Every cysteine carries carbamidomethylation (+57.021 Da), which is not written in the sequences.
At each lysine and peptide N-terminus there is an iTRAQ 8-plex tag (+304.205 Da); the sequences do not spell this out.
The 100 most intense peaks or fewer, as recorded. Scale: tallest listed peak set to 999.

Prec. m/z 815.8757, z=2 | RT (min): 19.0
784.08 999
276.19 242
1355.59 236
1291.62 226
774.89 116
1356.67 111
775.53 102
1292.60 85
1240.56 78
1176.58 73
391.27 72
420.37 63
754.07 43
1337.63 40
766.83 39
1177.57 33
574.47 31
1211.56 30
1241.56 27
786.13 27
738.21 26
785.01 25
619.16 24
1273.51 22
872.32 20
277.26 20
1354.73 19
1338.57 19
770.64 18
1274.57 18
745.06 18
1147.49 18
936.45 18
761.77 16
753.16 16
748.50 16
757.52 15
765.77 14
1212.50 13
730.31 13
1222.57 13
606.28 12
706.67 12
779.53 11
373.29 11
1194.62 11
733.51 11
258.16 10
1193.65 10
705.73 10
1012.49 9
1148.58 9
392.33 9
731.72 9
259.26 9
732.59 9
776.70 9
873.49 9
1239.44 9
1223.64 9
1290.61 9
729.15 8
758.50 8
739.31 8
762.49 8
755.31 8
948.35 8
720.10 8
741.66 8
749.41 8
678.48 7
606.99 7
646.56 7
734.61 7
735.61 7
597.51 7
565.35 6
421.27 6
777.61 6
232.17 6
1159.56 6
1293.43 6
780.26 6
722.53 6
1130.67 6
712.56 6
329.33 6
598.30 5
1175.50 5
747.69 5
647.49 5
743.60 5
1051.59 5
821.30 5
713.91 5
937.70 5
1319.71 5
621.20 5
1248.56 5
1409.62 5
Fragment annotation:
y2+ 276.19
y3+ 391.27
y9+ 1211.56
b1+ 420.37
b7+ 1240.56
b8+ 1355.59
b8-H2O+ 1337.63
b1+ 13C 421.27
y9+ 13C 1212.50
b7+ 13C 1241.56
b8+ 13C 1356.67
Potential peptides:
1. DCM[+15.9949]RELDDTR (confidence 99%)
Modified residues: oxidation on M3
Molecular formula: C56[13C]7H107N20[15N]O25S2
Calculated monoisotopic mass: 1629.7394 Da
Precursor error: -1.5 ppm
Bond coverage: 3 of 9
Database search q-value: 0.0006
Precursor neutral mass: 1629.737 Da

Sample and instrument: This sample is of Rattus rattus origin. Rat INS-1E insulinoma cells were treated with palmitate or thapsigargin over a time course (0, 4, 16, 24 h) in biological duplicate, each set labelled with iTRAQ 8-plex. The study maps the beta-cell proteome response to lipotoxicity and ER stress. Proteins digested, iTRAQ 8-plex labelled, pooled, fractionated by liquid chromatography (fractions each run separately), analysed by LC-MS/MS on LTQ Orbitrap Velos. Conditions of this sample: material: INS-1E insulinoma cells; strain: INS-1E. Digestion protease: trypsin. Instrument: LTQ Orbitrap Velos; fragmentation: CID. Low-resolution MS/MS; allow 0.5 m/z on fragment masses.